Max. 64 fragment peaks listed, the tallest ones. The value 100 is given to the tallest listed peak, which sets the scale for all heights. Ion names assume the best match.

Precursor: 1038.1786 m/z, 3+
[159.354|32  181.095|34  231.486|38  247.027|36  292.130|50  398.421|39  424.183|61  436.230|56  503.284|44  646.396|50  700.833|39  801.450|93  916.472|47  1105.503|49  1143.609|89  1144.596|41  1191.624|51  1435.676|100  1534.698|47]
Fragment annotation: y4 at 503.284; y7 at 801.450; y8 at 916.472; y10 at 1143.609; b9-H2O^2 at 424.183; b12-NH3 at 1105.503
Best match: TKGDGM[+15.9949]TSAVASIGSIYQWNLDGLQQLDK (prob. 0.60)
Neutral mass: 3111.514 Da

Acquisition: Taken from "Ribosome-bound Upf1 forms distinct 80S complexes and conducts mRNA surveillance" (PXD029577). Taxon: Saccharomyces cerevisiae. Sample conditions: method: Orbitrap Fusion Lumos, C-terminal FLAG tag dataset. Enzyme: trypsin.